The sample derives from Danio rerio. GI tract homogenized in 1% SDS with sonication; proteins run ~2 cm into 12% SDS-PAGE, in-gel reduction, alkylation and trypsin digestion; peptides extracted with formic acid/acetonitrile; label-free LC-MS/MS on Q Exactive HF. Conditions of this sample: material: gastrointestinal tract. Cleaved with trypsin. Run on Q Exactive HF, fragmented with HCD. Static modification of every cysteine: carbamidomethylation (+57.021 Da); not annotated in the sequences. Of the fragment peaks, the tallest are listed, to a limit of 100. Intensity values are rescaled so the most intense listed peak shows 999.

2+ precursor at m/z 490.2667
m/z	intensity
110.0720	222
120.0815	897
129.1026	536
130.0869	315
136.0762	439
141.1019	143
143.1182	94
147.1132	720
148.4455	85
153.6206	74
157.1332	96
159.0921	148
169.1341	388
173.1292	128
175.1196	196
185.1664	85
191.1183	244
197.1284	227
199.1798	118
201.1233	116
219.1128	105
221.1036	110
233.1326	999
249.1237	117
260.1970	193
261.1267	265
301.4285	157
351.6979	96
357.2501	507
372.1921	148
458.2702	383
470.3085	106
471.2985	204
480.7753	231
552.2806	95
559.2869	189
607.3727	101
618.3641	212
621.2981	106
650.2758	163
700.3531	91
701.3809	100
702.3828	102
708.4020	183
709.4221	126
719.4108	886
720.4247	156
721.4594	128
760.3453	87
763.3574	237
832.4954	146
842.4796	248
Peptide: M(ox)LTFNPLK
Match probability: 99%
Modifications: oxidation on M1
Calculated mass: 978.5208 Da
Precursor error: -2.0 ppm
Explained intensity: 57%
Bonds covered: 7 of 7
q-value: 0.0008
Protein match: Mitogen-activated protein kinase 3 isoform X1 (mapk3, A0AC58IIH5)
Position in protein: 324-331
Protein's organism: Danio rerio
Marked peaks: 233.1326 (a2+), 120.0815 (immonium F), 719.4108 (y6+), 147.1132 (y1+), 129.1026 (y1-H2O+), 357.2501 (y3+), 458.2702 (prec-CH4SO++), 130.0869 (y1-NH3+), 261.1267 (b2+), 197.1284 (b2-CH4SO+), 618.3641 (y5+), 471.2985 (y4+), 260.1970 (y2+), 559.2869 (b5-CH4SO+), 832.4954 (y7+), 249.1237 (internal TF), 702.3828 (y6-NH3+), 351.6979 (y6-NH3++)